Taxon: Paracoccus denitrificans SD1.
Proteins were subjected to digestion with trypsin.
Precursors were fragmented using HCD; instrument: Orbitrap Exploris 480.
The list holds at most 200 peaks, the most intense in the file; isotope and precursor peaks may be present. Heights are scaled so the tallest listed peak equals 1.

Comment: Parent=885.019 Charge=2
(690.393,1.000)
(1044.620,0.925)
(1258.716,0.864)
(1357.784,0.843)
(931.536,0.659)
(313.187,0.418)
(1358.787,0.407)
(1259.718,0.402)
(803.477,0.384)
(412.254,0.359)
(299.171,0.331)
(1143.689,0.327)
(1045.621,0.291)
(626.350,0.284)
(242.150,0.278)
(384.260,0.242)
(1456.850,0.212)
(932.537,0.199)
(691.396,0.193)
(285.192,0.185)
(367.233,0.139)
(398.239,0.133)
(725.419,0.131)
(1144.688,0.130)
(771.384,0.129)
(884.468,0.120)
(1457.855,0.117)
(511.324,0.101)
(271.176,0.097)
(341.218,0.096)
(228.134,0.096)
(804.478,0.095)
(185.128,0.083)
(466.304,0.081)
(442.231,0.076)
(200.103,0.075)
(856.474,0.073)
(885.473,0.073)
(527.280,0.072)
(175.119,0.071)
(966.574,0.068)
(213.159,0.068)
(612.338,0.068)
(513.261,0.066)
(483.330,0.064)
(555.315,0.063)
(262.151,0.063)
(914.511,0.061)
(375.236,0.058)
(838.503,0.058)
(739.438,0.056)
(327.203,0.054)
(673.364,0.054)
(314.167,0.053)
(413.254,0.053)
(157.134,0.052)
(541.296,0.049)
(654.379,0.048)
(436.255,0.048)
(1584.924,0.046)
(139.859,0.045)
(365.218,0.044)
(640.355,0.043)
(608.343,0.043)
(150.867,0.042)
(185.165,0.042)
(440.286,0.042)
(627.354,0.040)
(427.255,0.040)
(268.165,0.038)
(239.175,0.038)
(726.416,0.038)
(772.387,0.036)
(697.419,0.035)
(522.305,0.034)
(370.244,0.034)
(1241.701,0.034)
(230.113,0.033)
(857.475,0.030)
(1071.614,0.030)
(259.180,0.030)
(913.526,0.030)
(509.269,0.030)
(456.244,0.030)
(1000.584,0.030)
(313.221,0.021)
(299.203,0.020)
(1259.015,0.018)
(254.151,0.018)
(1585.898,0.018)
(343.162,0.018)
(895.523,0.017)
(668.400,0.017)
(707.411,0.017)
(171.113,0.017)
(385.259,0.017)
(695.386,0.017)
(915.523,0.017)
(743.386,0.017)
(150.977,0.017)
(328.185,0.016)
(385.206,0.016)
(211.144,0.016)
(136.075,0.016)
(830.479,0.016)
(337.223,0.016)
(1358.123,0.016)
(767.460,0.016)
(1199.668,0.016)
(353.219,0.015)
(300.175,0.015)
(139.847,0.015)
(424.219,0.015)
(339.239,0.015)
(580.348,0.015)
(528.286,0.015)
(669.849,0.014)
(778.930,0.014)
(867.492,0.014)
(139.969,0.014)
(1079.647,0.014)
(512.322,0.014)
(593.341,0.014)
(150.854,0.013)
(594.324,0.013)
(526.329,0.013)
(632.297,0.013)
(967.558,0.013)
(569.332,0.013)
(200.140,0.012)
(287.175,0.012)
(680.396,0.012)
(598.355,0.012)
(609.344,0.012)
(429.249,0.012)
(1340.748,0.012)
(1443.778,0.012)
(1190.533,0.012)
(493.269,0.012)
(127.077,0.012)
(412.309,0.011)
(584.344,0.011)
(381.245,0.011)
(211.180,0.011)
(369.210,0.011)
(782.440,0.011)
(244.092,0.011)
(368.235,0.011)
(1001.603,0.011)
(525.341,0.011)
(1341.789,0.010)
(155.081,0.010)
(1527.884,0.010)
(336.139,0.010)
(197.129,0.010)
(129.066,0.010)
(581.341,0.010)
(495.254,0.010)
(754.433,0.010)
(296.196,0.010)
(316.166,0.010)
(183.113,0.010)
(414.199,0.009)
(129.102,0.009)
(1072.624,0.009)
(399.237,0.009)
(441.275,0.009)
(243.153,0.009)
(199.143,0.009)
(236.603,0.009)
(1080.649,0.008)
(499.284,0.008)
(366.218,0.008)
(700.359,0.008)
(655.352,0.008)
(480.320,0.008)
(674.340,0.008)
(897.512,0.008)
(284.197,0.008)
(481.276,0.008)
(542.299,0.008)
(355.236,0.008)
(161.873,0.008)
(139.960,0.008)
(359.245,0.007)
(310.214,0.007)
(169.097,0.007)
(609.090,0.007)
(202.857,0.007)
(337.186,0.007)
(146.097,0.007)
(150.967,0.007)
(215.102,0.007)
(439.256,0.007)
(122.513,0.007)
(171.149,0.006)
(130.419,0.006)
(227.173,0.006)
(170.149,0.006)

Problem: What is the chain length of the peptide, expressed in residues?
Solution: It has 17 residues.

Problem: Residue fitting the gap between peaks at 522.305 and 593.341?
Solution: For a gap of 71.036, the match is alanine (A), with residue mass 71.037.

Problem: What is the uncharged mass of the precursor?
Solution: 1768.023 Da, which is the difference m/z − 1.00728 multiplied by 2.

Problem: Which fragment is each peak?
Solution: 175.119: y(1) +R, 262.151: y(2) +S, 375.236: y(3) +L, 522.305: y(4) +F, 593.341: y(5) +A, 690.393: y(6) +P, 803.477: y(7) +I, 931.536: y(8) +Q, 1044.620: y(9) +I, 1143.689: y(10) +V, 1258.716: y(11) +D, 1357.784: y(12) +V, 1456.850: y(13) +V, 1527.884: y(14) +A, 1584.924: y(15) +G, 185.128: b(2) +LA, 242.150: b(3) +G, 313.187: b(4) +A, 412.254: b(5) +V, 511.324: b(6) +V, 626.350: b(7) +D, 725.419: b(8) +V, 838.503: b(9) +I, 1079.647: b(11) +QI, 673.364: y(6)-17, 913.526: y(8)-18, 914.511: y(8)-17, 1340.748: y(12)-17, 608.343: b(7)-18, 707.411: b(8)-18, 157.134: a(2), 285.192: a(4), 384.260: a(5), 483.330: a(6), 598.355: a(7), 129.066: int. AG, 169.097: int. PA, 171.113: int. AV, 171.149: int. VV-28, 185.165: int. VI-28, 199.143: int. VV, 200.103: int. AGA, 211.144: int. IP, 213.159: int. VI, 215.102: int. VD, 228.134: int. GAV, 299.171: int. AGAV, 316.166: int. PAF, 327.203: int. GAVV, 328.185: int. DVI, 341.218: int. VIQ, 355.236: int. IQI, 385.206: int. AVVD, 427.255: int. VDVI, 429.249: int. IPAF, 456.244: int. DVIQ, 243.153: b(3) isotope, 300.175: int. AGAV isotope, 413.254: b(5) isotope, 512.322: b(6) isotope, 609.344: b(7)-18 isotope, 627.354: b(7) isotope, 691.396: y(6) isotope, 726.416: b(8) isotope, 804.478: y(7) isotope, 932.537: y(8) isotope, 1045.621: y(9) isotope, 1080.649: b(11) isotope, 1144.688: y(10) isotope, 1259.718: y(11) isotope, 1358.787: y(12) isotope, 1457.855: y(13) isotope

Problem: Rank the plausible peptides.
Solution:
  LAGAVVDVIQIPAFLSR (prob. 99%)

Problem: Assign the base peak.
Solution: Peak at m/z 690.393, assigned y(6): the last 6 residues (PAFLSR), charge 1+.